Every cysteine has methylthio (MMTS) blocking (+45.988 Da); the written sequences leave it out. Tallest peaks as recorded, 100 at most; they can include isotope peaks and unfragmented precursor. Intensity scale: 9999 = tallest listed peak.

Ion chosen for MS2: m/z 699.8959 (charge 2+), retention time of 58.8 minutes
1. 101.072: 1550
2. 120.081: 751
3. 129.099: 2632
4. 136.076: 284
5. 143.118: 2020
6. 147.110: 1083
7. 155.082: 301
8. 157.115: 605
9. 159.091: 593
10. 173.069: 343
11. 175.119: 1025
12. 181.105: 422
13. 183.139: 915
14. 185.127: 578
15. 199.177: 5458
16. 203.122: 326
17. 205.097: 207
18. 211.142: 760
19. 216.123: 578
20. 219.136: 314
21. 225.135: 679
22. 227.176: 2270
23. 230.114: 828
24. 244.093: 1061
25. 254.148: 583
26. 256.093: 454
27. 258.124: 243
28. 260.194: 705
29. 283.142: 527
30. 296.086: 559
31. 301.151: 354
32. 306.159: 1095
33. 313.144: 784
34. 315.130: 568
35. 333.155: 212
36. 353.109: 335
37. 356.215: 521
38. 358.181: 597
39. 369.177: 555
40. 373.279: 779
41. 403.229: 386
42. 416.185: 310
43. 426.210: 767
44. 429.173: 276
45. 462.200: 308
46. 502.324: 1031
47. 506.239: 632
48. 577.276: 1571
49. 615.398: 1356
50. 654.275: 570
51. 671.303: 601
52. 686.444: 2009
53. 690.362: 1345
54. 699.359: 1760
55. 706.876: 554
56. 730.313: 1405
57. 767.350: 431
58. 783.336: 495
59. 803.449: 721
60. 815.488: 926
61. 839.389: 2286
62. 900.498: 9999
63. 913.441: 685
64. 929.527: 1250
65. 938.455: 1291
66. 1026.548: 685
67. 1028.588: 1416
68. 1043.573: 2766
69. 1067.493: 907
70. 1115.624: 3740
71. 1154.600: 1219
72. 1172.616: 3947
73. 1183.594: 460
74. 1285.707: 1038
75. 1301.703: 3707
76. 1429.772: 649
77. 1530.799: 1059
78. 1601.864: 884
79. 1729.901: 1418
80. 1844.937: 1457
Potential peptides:
- ILENNEALELLK (prob. 0.99)
Modifications: none; Explained intensity: 29%; Bond coverage: 10 of 11; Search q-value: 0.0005; Peptide ends: one end was not made by the enzyme
What each peak is: 147.110 y1, 260.194 y2, 373.279 y3, 502.324 y4, 686.444 y6, 815.488 y7, 929.527 y8, 1043.573 y9, 1172.616 y10, 1285.707 y11, 227.176 b2, 356.215 b3, 1026.548 y9-NH3, 1154.600 y10-H2O, 767.350 b7-NH3, 199.177 a2, 315.130 int(NEA), 429.173 int(NNEA)

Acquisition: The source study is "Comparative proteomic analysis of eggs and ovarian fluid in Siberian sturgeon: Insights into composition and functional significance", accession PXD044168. Material from Acipenser baerii was analysed. Digestion of the proteins employed trypsin. Mass spectrometer used: Orbitrap Exploris 480.